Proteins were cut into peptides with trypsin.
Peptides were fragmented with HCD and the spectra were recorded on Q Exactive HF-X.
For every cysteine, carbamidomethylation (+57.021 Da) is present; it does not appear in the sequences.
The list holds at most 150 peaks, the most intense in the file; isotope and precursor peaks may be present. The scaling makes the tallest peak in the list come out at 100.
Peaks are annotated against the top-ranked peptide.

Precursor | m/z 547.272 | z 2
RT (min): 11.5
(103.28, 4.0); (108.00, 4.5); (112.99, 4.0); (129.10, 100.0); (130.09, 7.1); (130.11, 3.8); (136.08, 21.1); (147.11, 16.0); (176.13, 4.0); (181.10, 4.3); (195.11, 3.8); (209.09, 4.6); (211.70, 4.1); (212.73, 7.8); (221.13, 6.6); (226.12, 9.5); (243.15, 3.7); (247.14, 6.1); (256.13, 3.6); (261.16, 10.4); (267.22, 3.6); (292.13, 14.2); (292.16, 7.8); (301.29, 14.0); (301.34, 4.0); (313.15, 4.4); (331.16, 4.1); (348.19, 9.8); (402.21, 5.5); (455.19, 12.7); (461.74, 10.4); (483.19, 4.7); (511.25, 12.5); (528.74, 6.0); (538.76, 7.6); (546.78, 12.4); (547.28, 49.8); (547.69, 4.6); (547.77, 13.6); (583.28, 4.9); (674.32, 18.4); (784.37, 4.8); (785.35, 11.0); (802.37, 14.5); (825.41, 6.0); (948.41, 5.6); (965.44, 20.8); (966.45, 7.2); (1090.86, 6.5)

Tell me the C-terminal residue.
It is lysine (K).

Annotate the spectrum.
y1-H2O	129.10
y1-NH3	130.09
y1-H2O isotope	130.11
imm(Y)	136.08
y1	147.11
y2-H2O	243.15
y4 2+	256.13
y2	261.16
internal YQ	292.13
b2	292.16
y3-NH3	331.16
y3	348.19
b3-H2O	402.21
internal YQY	455.19
y4	511.25
precursor-NH3 2+	538.76
b4	583.28
y5	674.32
y6-H2O	784.37
y6-NH3	785.35
y6	802.37
y7-NH3	948.41
y7	965.44
y7 isotope	966.45

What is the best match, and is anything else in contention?
KYQYYSNK
Estimated probability: 99%
Not ruled out: none